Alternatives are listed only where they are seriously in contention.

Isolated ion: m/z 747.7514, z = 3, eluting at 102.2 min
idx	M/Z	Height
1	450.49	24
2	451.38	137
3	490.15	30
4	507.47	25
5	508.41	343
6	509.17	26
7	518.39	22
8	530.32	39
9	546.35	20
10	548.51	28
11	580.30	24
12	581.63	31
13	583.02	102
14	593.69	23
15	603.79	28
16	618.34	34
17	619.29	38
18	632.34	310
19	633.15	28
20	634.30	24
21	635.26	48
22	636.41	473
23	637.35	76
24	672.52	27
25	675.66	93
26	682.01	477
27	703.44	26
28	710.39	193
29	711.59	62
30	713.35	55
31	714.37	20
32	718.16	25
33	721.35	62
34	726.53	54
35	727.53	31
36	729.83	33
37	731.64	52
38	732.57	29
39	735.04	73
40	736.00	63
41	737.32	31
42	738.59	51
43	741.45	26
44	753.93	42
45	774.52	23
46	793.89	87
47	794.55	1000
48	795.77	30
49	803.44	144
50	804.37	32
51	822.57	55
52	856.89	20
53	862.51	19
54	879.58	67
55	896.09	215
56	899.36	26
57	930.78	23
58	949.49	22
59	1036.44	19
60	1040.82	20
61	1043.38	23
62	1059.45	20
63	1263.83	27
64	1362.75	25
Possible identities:
* (tmtpro)-TLQQMEEVVGSVQGK(tmtpro) - 99%
Modified residues: a TMTpro tag on the N-terminus and a TMTpro tag on K15; Elemental formula: C84[13C]14H167N21[15N]4O31S; Precursor mass error: -0.4 ppm; Explained intensity: 69%; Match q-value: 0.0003; Source protein: Tetratricopeptide repeat protein 5 (TTC5, Q8N0Z6); Protein positions: 53-67; Organism: Homo sapiens; Measured neutral mass: 2240.232 Da; Residues whose order the peaks leave open: T1-E7
Marked peaks: 794.55 -> b12-H2O++, 682.01 -> b9++, 636.41 -> y3+, 508.41 -> y2+, 632.34 -> b8++, 896.09 -> b14++, 710.39 -> b10++, 803.44 -> b12++, 451.38 -> y1+, 583.02 -> b7++, 637.35 -> y3+ isotope, 879.58 -> y6+, 822.57 -> y5+, 753.93 -> b11++, 1263.83 -> b8+, 1362.75 -> b9+

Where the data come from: The sample material stems from Homo sapiens. Sample conditions: material: cultured cells; health: pancreatic ductal adenocarcinoma (KRAS mutant); extract: total peptides (global proteome); multiplexed conditions: SCH772984 1 uM vs vehicle (DMSO), 1 h and 24 h; fraction: 8. For digestion, trypsin was used. Instrument: Orbitrap Fusion Lumos, CID. The fragment scans are low resolution (about ±0.5 m/z).